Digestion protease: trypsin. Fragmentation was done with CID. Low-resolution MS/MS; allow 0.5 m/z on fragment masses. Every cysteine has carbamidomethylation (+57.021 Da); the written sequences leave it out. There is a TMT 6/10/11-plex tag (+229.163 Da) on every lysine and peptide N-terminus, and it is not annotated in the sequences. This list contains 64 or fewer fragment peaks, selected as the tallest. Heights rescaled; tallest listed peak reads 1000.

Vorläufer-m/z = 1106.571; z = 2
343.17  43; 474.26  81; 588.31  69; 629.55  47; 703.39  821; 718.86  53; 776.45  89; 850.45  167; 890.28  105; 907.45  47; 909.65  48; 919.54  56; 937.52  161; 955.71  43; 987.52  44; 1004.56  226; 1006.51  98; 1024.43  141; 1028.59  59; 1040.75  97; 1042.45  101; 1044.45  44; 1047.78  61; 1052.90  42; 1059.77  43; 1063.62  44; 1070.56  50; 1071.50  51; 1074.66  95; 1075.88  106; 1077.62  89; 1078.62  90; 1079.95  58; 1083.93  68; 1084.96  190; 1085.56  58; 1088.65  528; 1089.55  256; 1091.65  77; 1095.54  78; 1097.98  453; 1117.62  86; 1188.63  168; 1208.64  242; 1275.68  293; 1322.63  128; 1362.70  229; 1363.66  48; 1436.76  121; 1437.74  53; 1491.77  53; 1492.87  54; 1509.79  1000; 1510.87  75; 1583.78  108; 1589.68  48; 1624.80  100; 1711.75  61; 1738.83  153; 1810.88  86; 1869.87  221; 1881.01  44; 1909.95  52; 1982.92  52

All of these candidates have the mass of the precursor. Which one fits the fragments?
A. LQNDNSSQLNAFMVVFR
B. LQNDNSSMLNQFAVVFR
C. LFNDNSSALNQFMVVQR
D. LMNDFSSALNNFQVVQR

D, LMNDFSSALNNFQVVQR. Matched b and y ions by option: 2 for A, 2 for B, 7 for C and 27 for D.

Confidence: secure
Annotation: y13 (1509.79), b4 (703.39), precursor-H2O^2 (1097.98), y11 (1275.68), b9 (1208.64), y12 (1362.70), y8 (1004.56), y16 (1869.87), y10 (1188.63), b5 (850.45), b6 (937.52), y15 (1738.83), b7 (1024.43), b10 (1322.63), b11 (1436.76), b12 (1583.78), y14 (1624.80), b7-H2O (1006.51), b8-NH3 (1078.62), y6 (776.45), b8-H2O (1077.62), b14 (1810.88), y9 (1117.62), b2 (474.26), b8 (1095.54), y13 M+1 (1510.87), b3 (588.31), b13 (1711.75), b6-H2O (919.54), y13-NH3 (1492.87), y13-H2O (1491.77), b11 M+1 (1437.74), b15 (1909.95), y12 M+1 (1363.66), y8-NH3 (987.52), b1 (343.17)